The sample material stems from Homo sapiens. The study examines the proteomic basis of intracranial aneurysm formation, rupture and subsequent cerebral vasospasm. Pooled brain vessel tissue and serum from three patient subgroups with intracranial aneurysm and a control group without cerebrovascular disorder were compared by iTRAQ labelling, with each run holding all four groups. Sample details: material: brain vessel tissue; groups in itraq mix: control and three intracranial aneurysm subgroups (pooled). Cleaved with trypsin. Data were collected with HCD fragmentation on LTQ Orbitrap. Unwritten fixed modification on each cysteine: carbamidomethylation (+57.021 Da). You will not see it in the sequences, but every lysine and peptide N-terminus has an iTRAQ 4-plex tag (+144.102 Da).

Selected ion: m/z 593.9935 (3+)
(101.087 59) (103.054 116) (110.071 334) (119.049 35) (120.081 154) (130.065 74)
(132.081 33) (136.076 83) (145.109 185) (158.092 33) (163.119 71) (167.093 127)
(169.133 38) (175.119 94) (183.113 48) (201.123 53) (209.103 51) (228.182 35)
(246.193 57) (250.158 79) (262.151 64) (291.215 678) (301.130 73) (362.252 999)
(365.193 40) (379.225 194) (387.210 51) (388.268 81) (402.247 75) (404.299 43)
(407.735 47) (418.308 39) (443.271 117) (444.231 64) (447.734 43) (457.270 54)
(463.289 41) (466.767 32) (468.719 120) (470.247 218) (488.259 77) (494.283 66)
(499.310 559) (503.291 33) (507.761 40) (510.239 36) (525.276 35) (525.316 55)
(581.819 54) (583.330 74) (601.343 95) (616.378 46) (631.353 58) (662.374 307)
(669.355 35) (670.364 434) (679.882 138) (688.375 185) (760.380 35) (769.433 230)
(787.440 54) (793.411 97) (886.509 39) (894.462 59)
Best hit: GQGTLSVVTMYHAK
Chance of being right: 99%
Close rivals: n/a
Modified residues: only the fixed ones
Calculated mass: 1778.9593 Da
Precursor error: -0.3 ppm
Bond coverage: 11 of 13
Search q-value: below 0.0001
Source protein: Complement C3 (C3, P01024)
Taxon: Homo sapiens
Precursor neutral mass: 1778.959 Da
Peak identities: y1 291.215, y2 362.252, y3 499.310, y3^2 250.158, y4 662.374, y5 793.411, y6 894.462, y6^2 447.734, b3 387.210, b4 488.259, b5 601.343, b6 688.375, b7 787.440, b8 886.509, b4-18 470.247, b5-18 583.330, b6-18 670.364, b7-18 769.433, internal LS-18 183.113, internal LS 201.123, internal HA 209.103, internal YH 301.130, immonium H 110.071, immonium Y 136.076, whole tag 145.109